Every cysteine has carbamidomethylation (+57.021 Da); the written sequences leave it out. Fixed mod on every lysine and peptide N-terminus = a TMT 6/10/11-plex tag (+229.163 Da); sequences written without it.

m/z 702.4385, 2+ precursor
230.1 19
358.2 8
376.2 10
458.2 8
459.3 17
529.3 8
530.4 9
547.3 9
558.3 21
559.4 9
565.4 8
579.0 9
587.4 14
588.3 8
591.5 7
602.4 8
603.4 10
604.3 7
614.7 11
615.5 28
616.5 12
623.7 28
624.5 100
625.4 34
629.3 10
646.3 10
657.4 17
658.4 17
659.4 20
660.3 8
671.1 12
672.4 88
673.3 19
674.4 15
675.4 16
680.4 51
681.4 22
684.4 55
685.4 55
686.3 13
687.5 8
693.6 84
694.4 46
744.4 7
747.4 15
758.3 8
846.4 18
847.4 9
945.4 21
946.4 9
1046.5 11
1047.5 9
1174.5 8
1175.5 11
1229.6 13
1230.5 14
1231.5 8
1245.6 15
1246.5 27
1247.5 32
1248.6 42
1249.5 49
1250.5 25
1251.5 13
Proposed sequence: GATVVTGGKR (confident)
Elemental formula: C55[13C]8H112N16[15N]2O17 | Intensity explained: 22% | Bond coverage: 6 of 9 | Measured neutral mass: 1402.862 Da | Order not shown by the fragments: G1-A2, G7-K9
Explained peaks: 358.2 = b_2 | 459.3 = b_3 | 530.4 = a_4 | 558.3 = b_4 | 559.4 = b_4 isotope | 629.3 = y_4-NH3 or a_5 | 646.3 = y_4 | 657.4 = b_5 | 693.6 = precursor-H2O++ | 747.4 = y_5 | 758.3 = b_6 | 846.4 = y_6 | 847.4 = y_6 isotope | 945.4 = y_7 | 946.4 = y_7 isotope | 1046.5 = y_8 | 1047.5 = y_8 isotope | 1229.6 = b_9

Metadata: Species in the dataset: Homo sapiens and Bos taurus. S-trap cleanup and on-trap trypsin digestion (47 °C, 1 h); TMT isobaric labelling quenched with Tris; high-pH reversed-phase fractionation quenched with formic acid; LC-MS/MS on Orbitrap Fusion Lumos. Experimental condition: strain: MM.1S; material: cells. Proteins were cut into peptides with trypsin. Mass spectrometer Orbitrap Fusion Lumos, fragmentation CID. Fragment m/z values are accurate only to about 0.5.